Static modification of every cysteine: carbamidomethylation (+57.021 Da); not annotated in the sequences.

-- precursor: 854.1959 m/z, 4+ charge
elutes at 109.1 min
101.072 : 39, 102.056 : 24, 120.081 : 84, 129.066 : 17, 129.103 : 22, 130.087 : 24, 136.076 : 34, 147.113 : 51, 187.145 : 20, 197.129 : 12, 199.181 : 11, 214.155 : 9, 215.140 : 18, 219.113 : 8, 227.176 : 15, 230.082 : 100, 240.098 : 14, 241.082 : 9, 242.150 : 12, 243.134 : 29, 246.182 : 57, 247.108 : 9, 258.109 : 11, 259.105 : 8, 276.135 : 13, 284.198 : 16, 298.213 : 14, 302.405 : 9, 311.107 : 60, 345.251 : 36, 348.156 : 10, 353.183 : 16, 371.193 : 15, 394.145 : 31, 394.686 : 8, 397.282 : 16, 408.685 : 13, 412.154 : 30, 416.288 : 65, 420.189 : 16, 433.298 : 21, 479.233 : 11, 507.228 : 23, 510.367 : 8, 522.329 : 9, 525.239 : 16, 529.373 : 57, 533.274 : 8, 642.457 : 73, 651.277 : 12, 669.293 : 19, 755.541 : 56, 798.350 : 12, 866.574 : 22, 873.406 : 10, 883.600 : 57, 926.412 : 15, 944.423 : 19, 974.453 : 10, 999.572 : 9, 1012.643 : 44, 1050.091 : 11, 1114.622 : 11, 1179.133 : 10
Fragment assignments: F immonium 120.081, y6+ 642.457, y4+ 416.288, b2+ 311.107, y2+ 246.182, y8+ 883.600, y5+ 529.373, y7+ 755.541, y1+ 147.113, y9+ 1012.643, Q immonium 101.072, y3+ 345.251, Y immonium 136.076, b3-H2O+ 394.145, b3+ 412.154, int(IE) 243.134, y1-NH3+ 130.087, E immonium 102.056, b4-H2O+ 507.228, y1-H2O+ 129.103, y8-NH3+ 866.574, int(TI-CO) 187.145, b8+ 944.423, b6+ 669.293, int(TI) 215.140, int(SGFQ) 420.189, b4+ 525.239, int(LLAV) 397.282, int(QIE-H2O) 353.183, int(LAV) 284.198, int(QIE) 371.193, b8-H2O+ 926.412, int(LL) 227.176, int(LLA) 298.213, int(EQ-H2O) 240.098, int(FQ) 276.135, int(QI) 242.150, int(TI-H2O) 197.129, b7-H2O+ 798.350, b6-H2O+ 651.277, int(LL-CO) 199.181, y20++ 1114.622, int(EQ) 258.109, y19++ 1050.091, y21++ 1179.133, b3-CH4SO+ 348.156, b2-CH4SO+ 247.108, y18++ 999.572, int(QI-CO) 214.155, int(SGN) 259.105
Likeliest peptide: YM[+15.9949]TISGFQIEETIDRETSGNLEQLLLAVVK (confidence 99%)
Modifications: oxidation on M2; Calculated monoisotopic mass: 3412.7436 Da; Mass error: +3.2 ppm; Protein match: Annexin A5 (ANXA5, P08758); Residues: 213-242; Precursor neutral mass: 3412.754 Da; Order not shown by the fragments: Y1-M2, S5-G6, F7-Q8, I13-L21

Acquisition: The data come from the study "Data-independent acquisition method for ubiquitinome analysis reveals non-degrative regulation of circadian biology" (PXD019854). Taxonomy: Homo sapiens. Sample conditions: strain: U2OS; material: cells; treatment: MG132 (proteasome inhibitor); dose: 10 µM; time: 4 h; medium: DMEM with 10% fetal bovine serum; extract: diGly (K-ε-GG) antibody enrichment; fraction: pool P2. Proteolysis: trypsin. Peptides were fragmented with HCD and the spectra were recorded on Q Exactive.